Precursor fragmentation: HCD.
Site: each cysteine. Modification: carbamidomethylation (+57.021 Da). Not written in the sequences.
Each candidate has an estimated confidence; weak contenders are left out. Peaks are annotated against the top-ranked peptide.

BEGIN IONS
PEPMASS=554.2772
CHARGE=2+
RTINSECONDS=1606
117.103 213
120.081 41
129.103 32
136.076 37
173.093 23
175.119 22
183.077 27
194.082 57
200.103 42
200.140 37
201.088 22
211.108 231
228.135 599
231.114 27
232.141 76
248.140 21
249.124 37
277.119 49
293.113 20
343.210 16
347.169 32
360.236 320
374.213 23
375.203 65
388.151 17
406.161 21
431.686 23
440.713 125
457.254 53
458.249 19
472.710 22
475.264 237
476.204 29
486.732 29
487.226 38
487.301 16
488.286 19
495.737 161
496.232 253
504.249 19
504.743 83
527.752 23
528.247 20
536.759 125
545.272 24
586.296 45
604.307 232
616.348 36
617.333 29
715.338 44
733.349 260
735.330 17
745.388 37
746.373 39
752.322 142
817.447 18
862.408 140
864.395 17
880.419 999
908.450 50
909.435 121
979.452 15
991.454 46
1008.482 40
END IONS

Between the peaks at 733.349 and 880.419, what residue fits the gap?
Measured gap 147.070 versus residue mass 147.068: a match to phenylalanine (F).

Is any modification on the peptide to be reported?
Yes, this peptide has deamidation on N6.

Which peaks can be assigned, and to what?
120.081 [immonium F] | 129.103 [y1-18] | 200.140 [a2] | 211.108 [b2-17] | 228.135 [b2] | 249.124 [int. FE-28] | 277.119 [int. FE] | 343.210 [y3-17] | 360.236 [y3] | 375.203 [b3] | 388.151 [int. FEE-18] | 406.161 [int. FEE] | 440.713 [y7(2+)] | 457.254 [y4-18] | 472.710 [b8-17(2+)] | 475.264 [y4] | 495.737 [y8-18(2+)] | 496.232 [y8-17(2+)] | 504.249 [b4] | 504.743 [y8(2+)] | 545.272 [parent-18(2+)] | 586.296 [y5-18] | 604.307 [y5] | 715.338 [y6-18] | 733.349 [y6] | 862.408 [y7-18] | 880.419 [y7] | 991.454 [y8-17] | 1008.482 [y8]

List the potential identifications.
VQFEEN[+0.9840]GRK, secure

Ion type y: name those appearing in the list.
y3, y4, y5, y6, y7 and y8.

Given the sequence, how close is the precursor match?
We calculate m/z 554.2751, so the error is +3.8 ppm.